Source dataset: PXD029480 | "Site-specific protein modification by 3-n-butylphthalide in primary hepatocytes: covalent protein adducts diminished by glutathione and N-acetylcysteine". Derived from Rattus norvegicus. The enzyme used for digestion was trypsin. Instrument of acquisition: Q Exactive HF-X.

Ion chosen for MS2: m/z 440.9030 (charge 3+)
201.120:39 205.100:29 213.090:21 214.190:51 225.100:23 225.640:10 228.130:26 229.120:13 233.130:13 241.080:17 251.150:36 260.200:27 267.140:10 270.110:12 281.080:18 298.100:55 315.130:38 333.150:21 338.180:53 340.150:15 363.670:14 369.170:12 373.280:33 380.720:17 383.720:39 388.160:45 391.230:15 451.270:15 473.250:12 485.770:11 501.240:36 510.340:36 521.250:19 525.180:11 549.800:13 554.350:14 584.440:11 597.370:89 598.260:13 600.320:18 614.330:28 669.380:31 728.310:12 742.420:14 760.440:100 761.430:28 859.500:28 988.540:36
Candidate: FGQEVYSHLLK, almost certain
Mass error: -0.2 ppm
Matched intensity: 46%
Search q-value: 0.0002
Cleavage: one end was not made by the enzyme
Peak labels: 260.200 is y2+, 373.280 is y3+, 510.340 is y4+, 597.370 is y5+, 760.440 is y6+, 380.720 is y6++, 859.500 is y7+, 988.540 is y8+, 205.100 is b2+, 333.150 is b3+, 742.420 is y6-H2O+, 485.770 is y8-H2O++, 549.800 is y9-H2O++, 315.130 is internal GQE, 338.180 is internal SHL, 388.160 is internal YSH